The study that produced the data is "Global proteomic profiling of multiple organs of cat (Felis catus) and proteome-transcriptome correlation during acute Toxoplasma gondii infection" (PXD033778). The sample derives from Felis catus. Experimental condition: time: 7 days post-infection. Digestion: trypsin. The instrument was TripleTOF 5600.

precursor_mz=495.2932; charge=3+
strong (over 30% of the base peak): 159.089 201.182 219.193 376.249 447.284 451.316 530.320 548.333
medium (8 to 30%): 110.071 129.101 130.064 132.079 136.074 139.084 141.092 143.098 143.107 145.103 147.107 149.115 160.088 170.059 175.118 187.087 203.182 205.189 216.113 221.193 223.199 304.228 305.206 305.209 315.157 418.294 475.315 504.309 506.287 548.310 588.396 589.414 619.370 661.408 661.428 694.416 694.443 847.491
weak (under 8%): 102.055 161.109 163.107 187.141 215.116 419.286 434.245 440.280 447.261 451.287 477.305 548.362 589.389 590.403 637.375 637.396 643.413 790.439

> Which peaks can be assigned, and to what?
y1 +K[iTRAQ8plex] = 451.316; y2 +W = 637.396; y3 +G = 694.416; b1 +[iTRAQ8plex]-A = 376.249; b2 +A = 447.284; b3 +T = 548.333; b3-H2O = 530.320; a2 = 419.286; Imm-E = 102.055; Imm-W = 159.089; cleaved tag = 305.209

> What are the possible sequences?
[iTRAQ8plex]-AATLEGWK[iTRAQ8plex]
Estimated confidence: 0.99
Other candidates: none close

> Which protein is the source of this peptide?
Nuclear pore complex protein (NUP107, A0ABI7WW22), residues 375 to 382.

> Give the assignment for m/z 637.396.
m/z: 637.396 | Ion: y2 | Description: the last 2 residues (WK), charge 1+

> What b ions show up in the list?
b1, b2 and b3.

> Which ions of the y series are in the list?
y1, y2 and y3.